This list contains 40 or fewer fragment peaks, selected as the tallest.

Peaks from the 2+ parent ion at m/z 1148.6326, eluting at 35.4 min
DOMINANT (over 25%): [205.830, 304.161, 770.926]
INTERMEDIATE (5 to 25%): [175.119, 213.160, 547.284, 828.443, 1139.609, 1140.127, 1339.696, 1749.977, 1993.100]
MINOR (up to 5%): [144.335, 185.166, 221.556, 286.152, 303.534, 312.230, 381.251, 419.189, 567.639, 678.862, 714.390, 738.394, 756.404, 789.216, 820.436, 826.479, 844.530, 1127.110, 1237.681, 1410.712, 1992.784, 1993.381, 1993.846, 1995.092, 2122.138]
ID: VIVSIEDIAPNRTLVEKDER (prob. 99%)
Modified residues: none
Formula: C99H170N28O34
Theoretical neutral mass: 2295.2434 Da
Precursor mass error: +3.1 ppm
Source protein: DNA-directed RNA polymerase subunit beta (PF1564, Q8U0M3)
Position in protein: 164-183
Precursor neutral mass: 2295.251 Da
Explained peaks:
ion	m/z
y1	175.119
y2	304.161
y3	419.189
y4	547.284
y11++	678.862
y12++	714.390
y13++	770.926
y14++	828.443
b2	213.160
b3	312.230
b16	1749.977
b18	1993.100
b19	2122.138
y2-H2O	286.152
y11-NH3	1339.696
b4-H2O	381.251
a2	185.166
p-NH3++	1140.127

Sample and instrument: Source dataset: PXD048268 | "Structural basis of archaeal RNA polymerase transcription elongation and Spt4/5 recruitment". Taxon: Pyrococcus furiosus. Conditions of this sample: material: His-tag affinity eluate from cell lysate; genotype: His-tagged rpoD (RNA polymerase subunit D); treatment: pulldown bait: His-tagged RNA polymerase; time: 12 hours growth; medium: half-strength SME with yeast extract, peptone, pyruvate; setting: 95 °C, anaerobic. Protease: trypsin. Acquisition was done on Q Exactive HF.